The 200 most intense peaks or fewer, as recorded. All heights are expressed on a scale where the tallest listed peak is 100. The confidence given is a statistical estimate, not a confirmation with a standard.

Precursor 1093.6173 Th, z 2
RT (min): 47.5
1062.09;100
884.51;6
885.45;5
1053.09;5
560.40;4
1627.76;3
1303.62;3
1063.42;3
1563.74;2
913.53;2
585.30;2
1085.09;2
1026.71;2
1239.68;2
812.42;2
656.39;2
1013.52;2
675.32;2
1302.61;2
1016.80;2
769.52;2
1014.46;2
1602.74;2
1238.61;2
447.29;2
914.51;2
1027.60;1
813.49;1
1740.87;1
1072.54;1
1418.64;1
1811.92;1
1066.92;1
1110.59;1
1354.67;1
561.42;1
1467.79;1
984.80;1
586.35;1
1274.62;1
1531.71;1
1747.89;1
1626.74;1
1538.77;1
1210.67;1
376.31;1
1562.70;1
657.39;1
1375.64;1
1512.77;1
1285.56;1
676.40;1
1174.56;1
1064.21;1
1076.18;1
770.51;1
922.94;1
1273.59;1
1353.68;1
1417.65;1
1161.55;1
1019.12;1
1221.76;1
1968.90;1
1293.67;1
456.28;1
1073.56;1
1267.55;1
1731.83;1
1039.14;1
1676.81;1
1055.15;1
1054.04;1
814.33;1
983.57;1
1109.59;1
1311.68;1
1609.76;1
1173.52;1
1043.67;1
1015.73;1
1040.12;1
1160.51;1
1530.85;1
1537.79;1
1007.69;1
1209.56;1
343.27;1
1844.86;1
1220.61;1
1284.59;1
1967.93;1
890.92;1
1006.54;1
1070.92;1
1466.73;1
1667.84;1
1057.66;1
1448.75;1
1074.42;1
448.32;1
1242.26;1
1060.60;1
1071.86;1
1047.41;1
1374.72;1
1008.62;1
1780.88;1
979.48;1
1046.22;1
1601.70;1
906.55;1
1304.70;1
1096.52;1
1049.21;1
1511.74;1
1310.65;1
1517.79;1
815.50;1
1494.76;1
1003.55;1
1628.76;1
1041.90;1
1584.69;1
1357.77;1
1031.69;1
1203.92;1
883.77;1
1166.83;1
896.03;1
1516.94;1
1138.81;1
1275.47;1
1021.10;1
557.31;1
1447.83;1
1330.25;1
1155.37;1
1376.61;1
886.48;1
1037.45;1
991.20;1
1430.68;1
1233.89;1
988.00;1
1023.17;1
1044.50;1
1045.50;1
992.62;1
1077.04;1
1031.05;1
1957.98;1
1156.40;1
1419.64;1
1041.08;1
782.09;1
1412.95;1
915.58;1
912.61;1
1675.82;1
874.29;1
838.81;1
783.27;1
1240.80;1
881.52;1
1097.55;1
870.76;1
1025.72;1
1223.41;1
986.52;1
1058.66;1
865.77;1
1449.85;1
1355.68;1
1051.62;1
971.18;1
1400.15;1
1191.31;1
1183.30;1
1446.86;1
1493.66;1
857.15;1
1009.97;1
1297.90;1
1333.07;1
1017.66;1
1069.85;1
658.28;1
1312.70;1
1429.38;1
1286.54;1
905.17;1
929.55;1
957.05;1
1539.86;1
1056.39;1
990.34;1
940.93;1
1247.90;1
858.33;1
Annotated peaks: 560.40 (y3) | 812.42 (y5) | 913.53 (y6) | 1026.71 (y7) | 585.30 (b3) | 656.39 (b4) | 884.51 (b6) | 1013.52 (b7) | 561.42 (y3 M+1) | 586.35 (b3 M+1) | 657.39 (b4 M+1) | 914.51 (y6 M+1) | 1027.60 (y7 M+1)
Likeliest peptide: [TMT6plex]-LLEALDEM[Oxidation]LTHDIAK[TMT6plex], very likely
PTMs: a TMT 6/10/11-plex tag on the N-terminus, oxidation on M8 and a TMT 6/10/11-plex tag on K15; Formula: C91[13C]8H166N20[15N]2O30S; Calculated mass: 2185.2070 Da; Precursor mass error: +6.0 ppm; Matched intensity: 11%; Protein: EH domain-containing protein 2 (EHD2, Q9NZN4); Order not shown by the fragments: L1-E3, L5-D6, H11-D12, I13-K15

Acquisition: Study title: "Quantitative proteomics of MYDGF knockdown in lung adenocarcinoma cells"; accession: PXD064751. The sample comes from Homo sapiens. Protease for the digest: trypsin. The fragmentation method was CID, and the measurements were made on Orbitrap Fusion Lumos. Low-resolution MS/MS; allow 0.5 m/z on fragment masses.